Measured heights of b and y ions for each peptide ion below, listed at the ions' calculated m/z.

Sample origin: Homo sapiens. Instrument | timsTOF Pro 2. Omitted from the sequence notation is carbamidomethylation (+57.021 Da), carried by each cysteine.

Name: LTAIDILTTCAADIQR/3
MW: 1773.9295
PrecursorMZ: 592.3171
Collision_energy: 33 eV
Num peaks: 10
303.178 52 y2
416.262 100 y3
531.289 53 y4
602.326 81 y5
627.371 83 b6
673.363 56 y6
740.455 68 b7
833.393 63 y7
934.441 18 y8
1148.573 26 y10

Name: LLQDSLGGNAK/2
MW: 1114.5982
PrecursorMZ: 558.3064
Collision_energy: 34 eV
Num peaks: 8
218.150 100 y2
446.236 88 y5
559.320 66 y6
646.352 60 y7
761.379 50 y8
889.437 26 y9
969.500 75 b10
1002.521 8 y10

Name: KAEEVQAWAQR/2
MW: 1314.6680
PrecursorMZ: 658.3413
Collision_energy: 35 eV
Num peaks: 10
303.178 64 y2
329.182 44 b3
557.293 41 b5
560.294 33 y4
631.331 10 y5
759.390 48 y6
858.458 55 y7
1116.543 100 y9
1141.564 69 b10
1187.580 24 y10

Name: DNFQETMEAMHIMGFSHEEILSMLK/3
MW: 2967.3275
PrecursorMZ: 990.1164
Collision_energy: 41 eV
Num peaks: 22
230.077 76 b2
377.146 64 b3
505.204 72 b4
593.810 50 y10^2
634.247 56 b5
735.294 16 b6
833.480 28 y7
962.523 8 y8
987.486 57 y17^2
995.378 34 b8
1052.007 51 y18^2
1068.435 100 b18^2
1099.582 19 y9
1117.527 63 y19^2
1132.956 22 b19^2
1168.051 54 y20^2
1186.614 43 y10
1232.573 7 y21^2
1289.556 43 b22^2
1296.602 43 y22^2
1411.618 34 b24^2
1521.744 32 y13